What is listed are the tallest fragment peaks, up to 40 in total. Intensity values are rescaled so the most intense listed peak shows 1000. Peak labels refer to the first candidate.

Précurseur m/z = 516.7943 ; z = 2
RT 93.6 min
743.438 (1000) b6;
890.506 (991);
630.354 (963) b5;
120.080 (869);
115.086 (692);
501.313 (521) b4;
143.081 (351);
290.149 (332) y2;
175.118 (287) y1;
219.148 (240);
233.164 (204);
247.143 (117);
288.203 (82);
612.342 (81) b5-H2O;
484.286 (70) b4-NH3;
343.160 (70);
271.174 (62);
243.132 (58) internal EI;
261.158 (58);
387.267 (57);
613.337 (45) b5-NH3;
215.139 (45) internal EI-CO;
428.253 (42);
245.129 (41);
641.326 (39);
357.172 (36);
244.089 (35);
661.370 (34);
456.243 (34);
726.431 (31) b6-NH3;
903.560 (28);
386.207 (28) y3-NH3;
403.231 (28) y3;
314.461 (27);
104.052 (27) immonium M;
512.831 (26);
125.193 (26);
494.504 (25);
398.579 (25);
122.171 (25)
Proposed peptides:
  MKLKEIDR	30%
  AAVSMSVVLR	5%
Measured neutral mass: 1031.574 Da

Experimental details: Cleaved with trypsin. Instrument used: LTQ Orbitrap Velos.